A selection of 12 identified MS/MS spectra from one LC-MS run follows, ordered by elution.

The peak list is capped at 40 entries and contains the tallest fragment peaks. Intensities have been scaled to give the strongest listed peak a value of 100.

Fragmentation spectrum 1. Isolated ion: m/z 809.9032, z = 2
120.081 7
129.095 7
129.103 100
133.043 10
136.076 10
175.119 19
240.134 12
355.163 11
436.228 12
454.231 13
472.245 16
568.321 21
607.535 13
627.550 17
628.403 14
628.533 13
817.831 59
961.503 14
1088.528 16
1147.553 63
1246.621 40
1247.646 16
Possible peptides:
1) DEKVGETTIDLENR (confidence 0.90)
Formula: C66H111N19O28
Precursor error: +4.5 ppm
Stretches of unproven order: D1-K3, G5-E6, T7-D10, L11-N13
Interpreted peaks:
  175.119 y1
  355.163 b3-18
  454.231 b4-18
  472.245 b4
  961.503 y8
  1088.528 b10
  1147.553 y10
  1246.621 y11

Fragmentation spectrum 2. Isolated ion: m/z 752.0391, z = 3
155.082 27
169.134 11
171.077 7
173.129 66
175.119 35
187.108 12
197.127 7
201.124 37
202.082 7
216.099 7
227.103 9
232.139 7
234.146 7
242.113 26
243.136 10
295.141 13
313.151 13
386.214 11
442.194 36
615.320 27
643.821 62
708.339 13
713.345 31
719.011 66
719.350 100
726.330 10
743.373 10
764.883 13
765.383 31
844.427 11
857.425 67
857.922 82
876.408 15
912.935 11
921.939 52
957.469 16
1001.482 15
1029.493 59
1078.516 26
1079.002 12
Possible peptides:
1) VPGSAEGQLEPETAAEEVERR (confidence 0.90)
Formula: C93H152N28O37
Precursor error: +3.6 ppm
Stretches of unproven order: G3-S4, G7-Q8, P11-R20
Interpreted peaks:
  169.134 a2
  175.119 y1
  197.127 b2
  216.099 internal GSA
  242.113 internal PGS
  313.151 internal PGSA
  442.194 internal PGSAE
  643.821 y11^2
  708.339 y12^2
  719.011 y20^3
  719.350 y20^3 iso1
  726.330 b8
  764.883 y13^2
  857.425 y15^2
  857.922 y15^2 iso1
  912.935 y16-18^2
  921.939 y16^2
  957.469 y17^2
  1029.493 y19^2

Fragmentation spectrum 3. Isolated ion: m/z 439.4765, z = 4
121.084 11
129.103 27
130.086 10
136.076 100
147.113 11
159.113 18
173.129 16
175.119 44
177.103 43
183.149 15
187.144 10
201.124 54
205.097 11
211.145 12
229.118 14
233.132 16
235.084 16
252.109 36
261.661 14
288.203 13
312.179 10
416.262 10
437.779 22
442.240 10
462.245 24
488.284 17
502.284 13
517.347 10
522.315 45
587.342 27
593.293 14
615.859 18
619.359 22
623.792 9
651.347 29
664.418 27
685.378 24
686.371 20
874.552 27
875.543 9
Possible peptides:
1) NHPLMYNSIYPIHR (confidence 0.99)
Formula: C80H119N23O20S
Precursor error: +2.6 ppm
Stretches of unproven order: N1-H2, P3-L4, Y6-I9, P11-I12
Interpreted peaks:
  136.076 Imm-Y
  175.119 y1
  235.084 b2-17
  252.109 b2
  261.661 y4^2
  312.179 y2
  462.245 b4
  522.315 y4
  593.293 b5
  685.378 y5

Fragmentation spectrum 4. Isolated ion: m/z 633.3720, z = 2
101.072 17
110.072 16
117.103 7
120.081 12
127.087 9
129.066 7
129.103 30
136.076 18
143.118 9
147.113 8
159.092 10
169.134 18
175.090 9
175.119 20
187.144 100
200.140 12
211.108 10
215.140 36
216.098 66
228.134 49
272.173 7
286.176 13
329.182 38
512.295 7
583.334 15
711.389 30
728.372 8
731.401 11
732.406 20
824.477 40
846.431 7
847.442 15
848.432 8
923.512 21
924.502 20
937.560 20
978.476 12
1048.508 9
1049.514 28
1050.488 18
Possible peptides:
1) TNLLLQAHLSR (confidence 0.99)
Formula: C55H96N18O16
Precursor error: +3.4 ppm
Stretches of unproven order: T1-N2, H8-S10
Interpreted peaks:
  101.072 Imm-Q
  110.072 Imm-H
  175.119 y1
  216.098 b2
  329.182 b3
  512.295 y4
  583.334 y5
  711.389 y6
  824.477 y7
  937.560 y8

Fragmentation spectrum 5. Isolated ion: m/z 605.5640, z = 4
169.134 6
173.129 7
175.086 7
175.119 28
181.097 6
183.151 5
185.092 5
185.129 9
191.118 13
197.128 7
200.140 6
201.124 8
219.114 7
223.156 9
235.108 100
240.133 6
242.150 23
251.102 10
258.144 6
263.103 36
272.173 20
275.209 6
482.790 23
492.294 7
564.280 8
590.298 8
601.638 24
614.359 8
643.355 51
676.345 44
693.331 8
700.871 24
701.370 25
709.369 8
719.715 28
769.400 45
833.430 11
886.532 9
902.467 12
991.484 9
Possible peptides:
1) DFLQLHQHDSYAPPRPGTLAR (confidence 0.90)
Formula: C108H163N33O31
Precursor error: +3.1 ppm
Stretches of unproven order: D1-F2, L3-L5, S10-A12, P13-R15, P16-A20
Interpreted peaks:
  175.119 y1
  185.129 internal LA
  235.108 a2
  242.150 internal LQ
  251.102 internal SY
  263.103 b2
  482.790 y9^2
  492.294 internal LQLH
  601.638 y16^3
  614.359 y6
  643.355 y12^2
  700.871 y13^2
  701.370 y13^2 iso1
  719.715 y19^3
  769.400 y14^2
  833.430 y15^2

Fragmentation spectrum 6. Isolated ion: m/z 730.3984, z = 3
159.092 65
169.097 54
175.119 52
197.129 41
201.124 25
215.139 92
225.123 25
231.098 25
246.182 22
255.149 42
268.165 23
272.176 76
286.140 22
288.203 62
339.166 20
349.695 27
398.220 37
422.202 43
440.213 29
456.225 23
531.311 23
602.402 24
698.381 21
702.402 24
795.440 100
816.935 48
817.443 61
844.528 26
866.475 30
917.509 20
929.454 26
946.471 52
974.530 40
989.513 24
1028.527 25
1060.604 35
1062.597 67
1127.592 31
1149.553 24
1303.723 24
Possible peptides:
1) ELNTVTEVDKTDLESLVKR (confidence 0.90)
Formula: C93H161N25O35
Precursor error: +6.7 ppm
Stretches of unproven order: E1-T4, T6-V8, D9-K10, T11-D12, L13-E14, S15-K18
Interpreted peaks:
  175.119 y1
  215.139 a2
  225.123 b2-18
  339.166 b3-18
  440.213 b4-18
  602.402 y5
  816.935 y14^2
  817.443 y14^2 iso1
  844.528 y7
  866.475 y15^2
  1060.604 y9
  1303.723 y11

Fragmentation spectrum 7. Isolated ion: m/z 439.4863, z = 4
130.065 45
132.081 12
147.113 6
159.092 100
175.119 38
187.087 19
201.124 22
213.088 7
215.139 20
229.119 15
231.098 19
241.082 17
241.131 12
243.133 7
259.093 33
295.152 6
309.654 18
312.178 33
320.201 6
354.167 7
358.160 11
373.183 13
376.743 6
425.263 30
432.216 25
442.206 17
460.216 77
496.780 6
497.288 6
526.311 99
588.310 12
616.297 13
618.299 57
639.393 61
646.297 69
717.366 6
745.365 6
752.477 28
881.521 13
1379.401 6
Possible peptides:
1) RESSWVEELLTLHR (confidence 0.99)
Formula: C77H123N23O24
Precursor error: +2.8 ppm
Stretches of unproven order: R1-S3
Interpreted peaks:
  159.092 Imm-W
  175.119 y1
  201.124 internal VE-28
  215.139 internal LT
  229.119 internal VE
  231.098 internal EE-28
  241.082 internal EE-18
  243.133 internal EL
  259.093 internal EE
  295.152 y2-17
  312.178 y2
  320.201 y5^2
  358.160 internal VEE
  373.183 b3
  376.743 y6^2
  425.263 y3
  442.206 b4-18
  460.216 b4
  496.780 y8-18^2
  526.311 y4
  618.299 a5
  639.393 y5
  646.297 b5
  717.366 a6
  745.365 b6
  752.477 y6
  881.521 y7

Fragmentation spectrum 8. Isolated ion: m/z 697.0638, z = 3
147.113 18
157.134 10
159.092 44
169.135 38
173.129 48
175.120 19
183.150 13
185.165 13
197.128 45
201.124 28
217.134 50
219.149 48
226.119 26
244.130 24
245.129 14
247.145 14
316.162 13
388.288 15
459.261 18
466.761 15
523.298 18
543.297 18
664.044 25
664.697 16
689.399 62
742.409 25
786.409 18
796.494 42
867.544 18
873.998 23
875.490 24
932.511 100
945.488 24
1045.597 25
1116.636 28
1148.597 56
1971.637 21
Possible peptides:
1) VPFSDKVSLALGSVWDKIK (confidence 0.90)
Formula: C98H157N23O27
Precursor error: +3.7 ppm
Stretches of unproven order: V1-P2, F3-L9, S13-V14, W15-D16, K17-I18
Interpreted peaks:
  147.113 y1
  159.092 Imm-W
  169.135 a2
  173.129 internal SL-28
  197.128 b2
  201.124 internal SL
  217.134 internal PF-28
  244.130 internal DK
  245.129 internal PF
  388.288 y3
  466.761 y8^2
  523.298 y9^2
  689.399 y5
  875.490 y7
  932.511 y8
  1045.597 y9
  1116.636 y10

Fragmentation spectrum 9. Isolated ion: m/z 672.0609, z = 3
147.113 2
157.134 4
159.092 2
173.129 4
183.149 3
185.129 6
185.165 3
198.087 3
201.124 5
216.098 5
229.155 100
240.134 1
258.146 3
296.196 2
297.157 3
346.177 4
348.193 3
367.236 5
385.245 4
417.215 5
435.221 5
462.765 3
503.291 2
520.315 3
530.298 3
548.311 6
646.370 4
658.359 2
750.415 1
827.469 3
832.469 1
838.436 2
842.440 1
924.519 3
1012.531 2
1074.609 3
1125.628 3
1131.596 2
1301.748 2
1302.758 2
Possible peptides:
1) IAYSLLGLKDQVNTVGIPI (confidence 0.90)
Formula: C93H156N22O27
Precursor error: +4.9 ppm
Stretches of unproven order: I1-A2, L6-D10, Q11-V12, N13-I17, P18-I19
Interpreted peaks:
  157.134 a2
  173.129 internal SL-28
  185.129 b2
  198.087 internal NT-18
  201.124 internal SL
  216.098 internal NT
  229.155 y2
  240.134 internal TVG-18
  258.146 internal TVG
  348.193 b3
  367.236 internal VGIP
  417.215 b4-18
  435.221 b4
  520.315 a5
  530.298 b5-18
  548.311 b5
  750.415 b14-17^2
  1074.609 b10
  1301.748 b12
  1302.758 b12 iso1

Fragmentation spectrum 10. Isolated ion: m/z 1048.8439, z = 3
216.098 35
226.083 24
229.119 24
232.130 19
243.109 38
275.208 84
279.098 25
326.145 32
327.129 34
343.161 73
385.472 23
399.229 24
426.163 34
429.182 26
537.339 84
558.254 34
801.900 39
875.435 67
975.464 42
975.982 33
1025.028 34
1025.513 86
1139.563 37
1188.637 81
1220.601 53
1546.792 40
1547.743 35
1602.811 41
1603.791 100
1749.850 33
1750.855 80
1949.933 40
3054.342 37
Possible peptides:
1) DVQNTFYDIVAEFGPMEHTQAVDYVKK (confidence 0.90)
Formula: C142H210N34O45S
Precursor error: +6.0 ppm
Stretches of unproven order: D1-Q3, N4-T5, Y7-I9, A11-E12, G14-E17, H18-D23, Y24-V25
Interpreted peaks:
  216.098 internal NT
  229.119 internal DI
  243.109 internal QN
  275.208 y2
  279.098 internal YD
  343.161 b3
  426.163 internal FYD
  537.339 y4
  558.254 b5
  801.900 y14^2
  875.435 y15^2
  975.464 y17^2
  1025.028 y18^2
  1188.637 y10
  1220.601 y21^2
  1602.811 y14
  1749.850 y15
  1949.933 y17

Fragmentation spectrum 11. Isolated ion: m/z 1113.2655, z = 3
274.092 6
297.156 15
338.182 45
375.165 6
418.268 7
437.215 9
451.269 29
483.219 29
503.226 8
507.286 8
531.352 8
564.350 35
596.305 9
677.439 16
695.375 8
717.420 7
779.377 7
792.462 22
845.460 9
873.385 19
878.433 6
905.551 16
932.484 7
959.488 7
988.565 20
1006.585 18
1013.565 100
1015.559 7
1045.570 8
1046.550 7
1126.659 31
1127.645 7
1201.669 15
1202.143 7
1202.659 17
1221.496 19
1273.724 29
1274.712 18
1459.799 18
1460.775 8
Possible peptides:
1) SIHIILDLTPNYQGQNAWFLPAQADIVATK (confidence 0.99)
Formula: C154H237N39O44
Precursor error: +7.2 ppm
Stretches of unproven order: S1-I2, P10-A17, P21-A22, A24-D25, V27-K30
Interpreted peaks:
  297.156 internal PAQ
  338.182 b3
  375.165 internal PNY
  418.268 y4
  451.269 b4
  483.219 internal PAQAD
  503.226 internal PNYQ
  507.286 y10^2
  531.352 y5
  564.350 b5
  596.305 internal PAQADI
  677.439 b6
  717.420 y7
  792.462 b7
  845.460 y8
  905.551 b8
  988.565 b9-18
  1006.585 b9
  1013.565 y10
  1046.550 y28^3
  1126.659 y11
  1273.724 y12
  1459.799 y13
  1460.775 b26^2

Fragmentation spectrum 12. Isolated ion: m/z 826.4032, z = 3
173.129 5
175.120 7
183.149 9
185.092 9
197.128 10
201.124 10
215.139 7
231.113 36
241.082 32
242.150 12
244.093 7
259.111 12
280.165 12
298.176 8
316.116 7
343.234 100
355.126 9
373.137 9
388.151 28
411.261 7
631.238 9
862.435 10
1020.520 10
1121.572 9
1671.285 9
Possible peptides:
1) (pyro)-QFEENPSIISDLTGTSM(ox)WVPVK (confidence 0.90)
Formula: C111H169N25O37S
Precursor error: +1.8 ppm
Stretches of unproven order: Q1-F2, E4-N5, P6-L12, G14-V19, P20-K22
Interpreted peaks:
  173.129 internal SI-28
  185.092 internal PS
  197.128 internal VP
  201.124 internal SI
  215.139 internal LT
  231.113 a2
  244.093 internal EN
  259.111 b2
  280.165 internal PSI-18
  298.176 internal PSI
  343.234 y3
  355.126 internal EEN-18
  373.137 internal EEN
  388.151 b3
  411.261 internal PSII
  631.238 b5
  1020.520 y9
  1121.572 y10

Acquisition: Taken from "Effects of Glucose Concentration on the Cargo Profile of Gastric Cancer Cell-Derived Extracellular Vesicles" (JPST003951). Sample species: Mus musculus. For digestion, trypsin was used. Acquisition instrument: Q Exactive.